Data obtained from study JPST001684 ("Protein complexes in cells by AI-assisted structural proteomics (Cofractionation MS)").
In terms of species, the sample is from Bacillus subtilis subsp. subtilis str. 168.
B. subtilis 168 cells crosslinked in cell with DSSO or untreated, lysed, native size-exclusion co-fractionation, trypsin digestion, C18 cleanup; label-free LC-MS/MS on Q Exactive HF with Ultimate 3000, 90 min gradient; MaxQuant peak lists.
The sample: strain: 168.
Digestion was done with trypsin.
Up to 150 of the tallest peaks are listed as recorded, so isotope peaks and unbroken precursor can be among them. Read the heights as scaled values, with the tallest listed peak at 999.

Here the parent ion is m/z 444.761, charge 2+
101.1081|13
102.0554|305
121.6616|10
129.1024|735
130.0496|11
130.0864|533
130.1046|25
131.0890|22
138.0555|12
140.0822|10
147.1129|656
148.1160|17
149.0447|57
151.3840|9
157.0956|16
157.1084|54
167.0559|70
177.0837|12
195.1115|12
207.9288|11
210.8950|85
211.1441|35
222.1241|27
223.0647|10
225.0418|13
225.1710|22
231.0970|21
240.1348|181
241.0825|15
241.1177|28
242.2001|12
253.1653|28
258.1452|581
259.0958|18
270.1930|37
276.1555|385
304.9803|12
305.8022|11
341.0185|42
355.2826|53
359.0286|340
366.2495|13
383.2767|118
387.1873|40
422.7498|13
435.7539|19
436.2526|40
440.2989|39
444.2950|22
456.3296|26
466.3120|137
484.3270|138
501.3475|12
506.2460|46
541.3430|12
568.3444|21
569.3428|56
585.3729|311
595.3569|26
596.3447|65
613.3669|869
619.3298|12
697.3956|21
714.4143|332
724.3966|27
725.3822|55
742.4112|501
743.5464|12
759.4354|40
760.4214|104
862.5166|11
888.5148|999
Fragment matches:
  147.1129 y1
  276.1555 y2
  506.2460 y4
  619.3298 y5
  270.1930 b2
  383.2767 b3
  484.3270 b4
  613.3669 b5
  742.4112 b6
  129.1024 y1-H2O
  130.0864 y1-NH3
  258.1452 y2-H2O
  387.1873 y3-H2O
  253.1653 b2-NH3
  366.2495 b3-NH3
  466.3120 b4-H2O
  595.3569 b5-H2O
  596.3447 b5-NH3
  724.3966 b6-H2O
  725.3822 b6-NH3
  242.2001 a2
  355.2826 a3
  456.3296 a4
  585.3729 a5
  714.4143 a6
  435.7539 parent-H2O++
  436.2526 parent-NH3++
  888.5148 parent
  231.0970 internal-TE
  101.1081 imm. K
  102.0554 imm. E
  130.1046 y1-H2O M+1
  131.0890 y1-NH3 M+1
  148.1160 y1 M+1
Proposed sequence: RLITEEK - 99%
Molecular formula: C38H69N11O13 | Share of listed intensity explained: 83% | Bond coverage: 5 of 6 | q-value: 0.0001 | Protein's organism: Bacillus subtilis | Order taken from the database: R1-L2